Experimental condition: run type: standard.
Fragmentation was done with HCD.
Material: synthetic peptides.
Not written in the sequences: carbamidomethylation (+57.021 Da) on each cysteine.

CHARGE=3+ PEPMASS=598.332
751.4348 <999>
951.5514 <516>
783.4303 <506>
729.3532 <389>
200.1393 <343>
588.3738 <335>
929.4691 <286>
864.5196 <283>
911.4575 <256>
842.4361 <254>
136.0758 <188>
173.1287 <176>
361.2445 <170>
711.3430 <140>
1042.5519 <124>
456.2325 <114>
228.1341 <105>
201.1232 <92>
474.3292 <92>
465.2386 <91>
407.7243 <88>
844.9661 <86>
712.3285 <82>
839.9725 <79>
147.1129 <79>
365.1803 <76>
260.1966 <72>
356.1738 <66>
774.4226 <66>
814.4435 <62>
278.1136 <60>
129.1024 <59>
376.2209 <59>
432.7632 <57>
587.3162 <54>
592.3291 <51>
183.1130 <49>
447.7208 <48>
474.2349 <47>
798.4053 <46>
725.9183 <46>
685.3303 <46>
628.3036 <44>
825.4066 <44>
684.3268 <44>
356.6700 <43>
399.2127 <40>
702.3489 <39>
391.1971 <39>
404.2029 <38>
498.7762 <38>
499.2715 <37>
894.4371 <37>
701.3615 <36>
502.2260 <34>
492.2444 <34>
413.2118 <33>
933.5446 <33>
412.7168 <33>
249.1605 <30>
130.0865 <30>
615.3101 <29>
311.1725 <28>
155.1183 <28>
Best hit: NLDRETLSLYNITLK (prob. 99%)
Modified residues: none | Calculated monoisotopic mass: 1791.9731 Da | Intensity explained: 89% | Precursor neutral mass: 1791.974 Da
Ions assigned:
129.1024,y1-H2O
130.0865,y1-NH3
136.0758,Imm-Y
147.1129,y1
173.1287,int. LS-CO
183.1130,int. LS-H2O
200.1393,a2
201.1232,int. LS
228.1341,b2
260.1966,y2
278.1136,int. YN
356.1738,b6-H2O²⁺
356.6700,b6-NH3²⁺
361.2445,y3
365.1803,b6²⁺
376.2209,y6²⁺
391.1971,int. LYN
412.7168,b7-H2O²⁺
413.2118,b7-NH3²⁺
432.7632,y7²⁺
456.2325,b8-H2O²⁺
465.2386,b8²⁺
474.3292,y4
492.2444,int. YNIT
502.2260,int. DRET
588.3738,y5
592.3291,parent-H2O³⁺
628.3036,b5
701.3615,a6
711.3430,b6-H2O
712.3285,b6-NH3
725.9183,y12²⁺
729.3532,b6
751.4348,y6
774.4226,y13-H2O²⁺
783.4303,y13²⁺
814.4435,a7
825.4066,b7-NH3
839.9725,y14²⁺
842.4361,b7
864.5196,y7
911.4575,b8-H2O
929.4691,b8
933.5446,y8-H2O
951.5514,y8
1042.5519,b9